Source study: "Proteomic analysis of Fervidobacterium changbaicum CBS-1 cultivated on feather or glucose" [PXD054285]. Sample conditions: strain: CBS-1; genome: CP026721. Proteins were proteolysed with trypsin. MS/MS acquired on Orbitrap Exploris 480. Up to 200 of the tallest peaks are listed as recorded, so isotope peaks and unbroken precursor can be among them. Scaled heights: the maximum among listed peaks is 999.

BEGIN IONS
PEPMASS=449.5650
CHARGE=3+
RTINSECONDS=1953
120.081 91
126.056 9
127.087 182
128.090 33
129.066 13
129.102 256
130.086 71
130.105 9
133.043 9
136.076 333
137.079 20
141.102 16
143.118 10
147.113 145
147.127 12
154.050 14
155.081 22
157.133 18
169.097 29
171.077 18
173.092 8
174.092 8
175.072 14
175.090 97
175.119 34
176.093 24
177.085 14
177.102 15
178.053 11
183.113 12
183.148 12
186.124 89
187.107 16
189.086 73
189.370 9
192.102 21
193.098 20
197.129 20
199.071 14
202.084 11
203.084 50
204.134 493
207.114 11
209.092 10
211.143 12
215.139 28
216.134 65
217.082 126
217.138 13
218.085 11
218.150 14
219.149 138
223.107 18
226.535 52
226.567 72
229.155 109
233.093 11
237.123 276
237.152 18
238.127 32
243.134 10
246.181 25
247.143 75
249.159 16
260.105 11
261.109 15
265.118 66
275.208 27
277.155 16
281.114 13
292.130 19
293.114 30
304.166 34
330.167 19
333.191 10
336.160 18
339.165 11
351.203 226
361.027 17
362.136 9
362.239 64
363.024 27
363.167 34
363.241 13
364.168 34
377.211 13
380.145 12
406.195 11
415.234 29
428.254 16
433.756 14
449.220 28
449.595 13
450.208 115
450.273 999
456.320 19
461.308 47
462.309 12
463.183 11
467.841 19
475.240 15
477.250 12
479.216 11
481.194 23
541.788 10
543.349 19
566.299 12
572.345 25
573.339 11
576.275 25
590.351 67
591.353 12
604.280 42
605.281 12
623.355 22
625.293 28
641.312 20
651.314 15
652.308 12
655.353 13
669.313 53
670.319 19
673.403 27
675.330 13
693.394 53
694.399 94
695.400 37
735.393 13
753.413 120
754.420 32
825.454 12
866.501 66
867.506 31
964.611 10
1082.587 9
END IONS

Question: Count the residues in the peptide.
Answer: 11 amino acid residues.

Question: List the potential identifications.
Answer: TYSEIYEVSKK
Assignment confidence: 0.99

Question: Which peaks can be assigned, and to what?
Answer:
imm Y	136.076
a(2)	237.123
y(1)-H2O	129.102
y(1)	147.113
y(6)	753.413
y(1)-NH3	130.086
y(5)	590.351
y(7)	866.501
b(2)	265.118
y(3)	362.239
y(4)	461.308
y(6) isotope	754.420
a(2) isotope	238.127
y(7) isotope	867.506
y(2)	275.208
y(5)-H2O	572.345
b(4)	481.194
imm Y isotope	137.079
int(SEI)	330.167
y(7)^2	433.756
y(6)^2	377.211
y(3) isotope	363.241
y(4) isotope	462.309
y(5) isotope	591.353
int(YSE)	380.145
int(EIY)	406.195
int(YEVS)	479.216
b(4)-H2O	463.183
y(9)^2	541.788
y(1)-H2O isotope	130.105
int(YSE-H2O)	362.136
Another precursor seems to contribute: NRFGEAESPIVK (3+, m/z 449.57): y(2) 246.181, y(4) 456.320, b(4) 475.240, y(5) 543.349, b(5) 604.280